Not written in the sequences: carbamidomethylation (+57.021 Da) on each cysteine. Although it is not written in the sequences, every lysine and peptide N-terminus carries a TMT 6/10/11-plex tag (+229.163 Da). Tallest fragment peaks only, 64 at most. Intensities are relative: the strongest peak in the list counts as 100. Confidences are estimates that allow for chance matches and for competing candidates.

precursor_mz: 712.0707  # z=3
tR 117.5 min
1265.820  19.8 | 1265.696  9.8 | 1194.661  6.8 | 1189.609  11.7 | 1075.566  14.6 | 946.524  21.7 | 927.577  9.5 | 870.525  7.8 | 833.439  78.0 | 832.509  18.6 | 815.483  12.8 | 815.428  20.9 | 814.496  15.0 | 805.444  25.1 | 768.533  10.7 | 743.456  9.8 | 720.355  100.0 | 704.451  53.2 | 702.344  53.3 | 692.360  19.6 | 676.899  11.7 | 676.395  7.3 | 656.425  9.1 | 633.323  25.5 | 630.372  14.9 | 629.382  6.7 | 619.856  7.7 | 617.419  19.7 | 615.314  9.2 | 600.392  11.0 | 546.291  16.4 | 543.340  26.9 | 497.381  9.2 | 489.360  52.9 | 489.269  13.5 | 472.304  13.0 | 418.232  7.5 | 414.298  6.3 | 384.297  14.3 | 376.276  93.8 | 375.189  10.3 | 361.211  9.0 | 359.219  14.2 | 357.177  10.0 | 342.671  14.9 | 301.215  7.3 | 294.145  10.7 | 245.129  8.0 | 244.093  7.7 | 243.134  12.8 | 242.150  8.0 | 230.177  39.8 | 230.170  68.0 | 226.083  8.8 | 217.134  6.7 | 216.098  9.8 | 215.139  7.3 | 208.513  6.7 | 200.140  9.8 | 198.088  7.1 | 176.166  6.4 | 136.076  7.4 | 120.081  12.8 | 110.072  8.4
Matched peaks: 198.088 [internal-QS-H2O], 215.139 [internal-IE-CO], 216.098 [internal-QS], 226.083 [internal-EN-H2O], 230.170 [cleaved tag], 242.150 [internal-LQ], 243.134 [internal-IE], 244.093 [internal-EN], 357.177 [internal-IEN], 361.211 [b1], 376.276 [y1], 418.232 [b2], 489.269 [b3], 489.360 [y2], 546.291 [b4], 600.392 [y3-NH3], 615.314 [b5-H2O], 617.419 [y3], 633.323 [b5], 692.360 [a6], 702.344 [b6-H2O], 704.451 [y4], 720.355 [b6], 805.444 [a7], 814.496 [y5-H2O], 815.428 [b7-H2O], 815.483 [y5-NH3], 832.509 [y5], 833.439 [b7], 927.577 [y6-H2O], 946.524 [b8], 1075.566 [b9], 1189.609 [b10]
Candidate: MGAGSSIIENLQSQLK
Match probability: 99%
Precursor mass error: +1.6 ppm | Matched intensity: 71% | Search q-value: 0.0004 | Observed mass: 2133.190 Da | Order not shown by the fragments: none

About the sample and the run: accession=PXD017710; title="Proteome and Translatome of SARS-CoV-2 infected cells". The sample was obtained from Homo sapiens. Recorded for this sample: run type: fraction series; material: cells; fraction: 7. The protease used was trypsin. MS instrument: Q Exactive HF | fragmentation: HCD.